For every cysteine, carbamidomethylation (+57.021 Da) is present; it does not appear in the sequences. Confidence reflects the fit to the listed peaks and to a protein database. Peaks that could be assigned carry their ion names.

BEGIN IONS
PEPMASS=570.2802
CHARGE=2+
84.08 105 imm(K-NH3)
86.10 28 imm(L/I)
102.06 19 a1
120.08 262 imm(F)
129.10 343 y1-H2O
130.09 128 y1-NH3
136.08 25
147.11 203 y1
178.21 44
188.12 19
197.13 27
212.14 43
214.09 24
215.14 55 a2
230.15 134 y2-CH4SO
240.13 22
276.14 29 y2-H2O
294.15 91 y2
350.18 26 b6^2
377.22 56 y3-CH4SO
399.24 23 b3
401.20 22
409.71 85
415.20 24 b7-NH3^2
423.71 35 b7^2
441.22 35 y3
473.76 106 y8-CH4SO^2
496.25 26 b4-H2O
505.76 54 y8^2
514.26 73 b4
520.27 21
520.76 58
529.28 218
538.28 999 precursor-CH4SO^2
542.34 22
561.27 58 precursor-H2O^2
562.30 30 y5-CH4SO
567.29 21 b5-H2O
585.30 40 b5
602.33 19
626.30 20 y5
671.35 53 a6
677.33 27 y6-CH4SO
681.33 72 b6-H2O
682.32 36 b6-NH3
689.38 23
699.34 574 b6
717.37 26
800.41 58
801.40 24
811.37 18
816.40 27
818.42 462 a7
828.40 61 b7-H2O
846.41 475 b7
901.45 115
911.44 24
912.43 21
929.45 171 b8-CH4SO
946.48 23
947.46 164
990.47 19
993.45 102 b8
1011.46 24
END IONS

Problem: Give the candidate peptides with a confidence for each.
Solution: ELRDANFM(ox)K
Conf.: 0.99

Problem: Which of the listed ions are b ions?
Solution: b3, b4, b5, b6, b7 and b8.

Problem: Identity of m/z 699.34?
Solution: The peak at m/z 699.34 is the ion b6, which here means the first 6 residues (ELRDAN), charge 1+.